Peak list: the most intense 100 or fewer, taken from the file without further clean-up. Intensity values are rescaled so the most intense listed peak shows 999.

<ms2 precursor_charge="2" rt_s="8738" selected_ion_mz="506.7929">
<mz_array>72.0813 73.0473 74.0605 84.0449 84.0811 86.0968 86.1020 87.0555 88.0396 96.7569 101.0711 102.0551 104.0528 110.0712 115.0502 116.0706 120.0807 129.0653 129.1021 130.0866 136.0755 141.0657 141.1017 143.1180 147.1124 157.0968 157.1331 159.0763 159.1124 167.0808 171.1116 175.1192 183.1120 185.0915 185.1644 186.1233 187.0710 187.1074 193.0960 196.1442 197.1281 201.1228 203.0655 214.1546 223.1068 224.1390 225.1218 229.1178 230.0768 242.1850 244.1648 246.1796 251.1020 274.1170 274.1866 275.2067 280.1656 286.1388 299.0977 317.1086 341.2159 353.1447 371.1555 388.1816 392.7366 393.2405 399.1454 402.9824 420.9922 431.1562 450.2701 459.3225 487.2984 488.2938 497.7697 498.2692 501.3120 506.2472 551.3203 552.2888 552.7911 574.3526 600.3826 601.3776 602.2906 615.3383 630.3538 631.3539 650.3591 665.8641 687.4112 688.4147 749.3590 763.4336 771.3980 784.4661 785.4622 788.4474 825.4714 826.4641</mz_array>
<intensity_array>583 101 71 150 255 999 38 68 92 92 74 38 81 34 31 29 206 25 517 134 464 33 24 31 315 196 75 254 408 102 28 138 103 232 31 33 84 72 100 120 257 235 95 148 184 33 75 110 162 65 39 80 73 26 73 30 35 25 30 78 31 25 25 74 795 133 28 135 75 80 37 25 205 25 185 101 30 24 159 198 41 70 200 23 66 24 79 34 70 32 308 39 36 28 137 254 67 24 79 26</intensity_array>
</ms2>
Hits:
- LDPSINVVR - 0.99
Error: -0.0 ppm; Intensity explained: 35%; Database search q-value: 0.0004
Peaks accounted for: y1 175.1192; y2 274.1866; y4 487.2984; y5 600.3826; y6 687.4112; y7 784.4661; y7²⁺ 392.7366; b2 229.1178; a2 201.1228; imm. V 72.0813; imm. L/I 86.0968; imm. N 87.0555; imm. D 88.0396; y7²⁺ 13C 393.2405; y6 13C 688.4147; y7 13C 785.4622

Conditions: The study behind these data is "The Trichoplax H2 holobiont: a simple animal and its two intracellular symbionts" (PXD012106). Sample origin: Trichoplax sp. H2. Recorded for this sample: material: whole animals. Proteolytic enzyme: trypsin. Fragmentation by HCD; spectra measured on Q Exactive.